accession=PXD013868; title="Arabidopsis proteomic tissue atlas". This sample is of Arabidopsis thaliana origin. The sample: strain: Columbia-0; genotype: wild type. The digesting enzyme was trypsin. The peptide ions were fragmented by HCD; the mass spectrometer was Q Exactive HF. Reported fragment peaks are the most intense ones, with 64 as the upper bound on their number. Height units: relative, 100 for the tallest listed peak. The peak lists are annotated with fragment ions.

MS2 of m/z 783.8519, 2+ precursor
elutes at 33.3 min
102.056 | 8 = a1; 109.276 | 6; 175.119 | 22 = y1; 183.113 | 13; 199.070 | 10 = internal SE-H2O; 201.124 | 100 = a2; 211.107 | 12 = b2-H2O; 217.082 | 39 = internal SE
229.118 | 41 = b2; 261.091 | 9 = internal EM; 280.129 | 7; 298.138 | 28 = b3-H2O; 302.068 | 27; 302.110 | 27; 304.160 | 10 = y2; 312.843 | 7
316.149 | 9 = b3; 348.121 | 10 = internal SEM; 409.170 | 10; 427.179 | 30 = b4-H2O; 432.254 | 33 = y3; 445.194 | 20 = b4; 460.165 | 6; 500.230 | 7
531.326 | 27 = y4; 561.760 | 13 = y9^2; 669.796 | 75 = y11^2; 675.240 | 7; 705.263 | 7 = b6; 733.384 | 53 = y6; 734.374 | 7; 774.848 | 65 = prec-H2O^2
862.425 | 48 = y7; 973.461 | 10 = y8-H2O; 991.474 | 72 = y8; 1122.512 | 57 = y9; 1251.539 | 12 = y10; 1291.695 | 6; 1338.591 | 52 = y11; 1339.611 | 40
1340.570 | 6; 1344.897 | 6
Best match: EVSEMEESDVKER
Conf.: 99%
PTMs: none | Formula: C62H103N17O28S | Calculated monoisotopic mass: 1565.6879 Da | Error: +0.8 ppm | Share of listed intensity explained: 83% | Backbone bonds with an ion: 10 of 12 | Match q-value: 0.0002 | Precursor neutral mass: 1565.689 Da | Residues the ladder does not order: E1-V2, S8-D9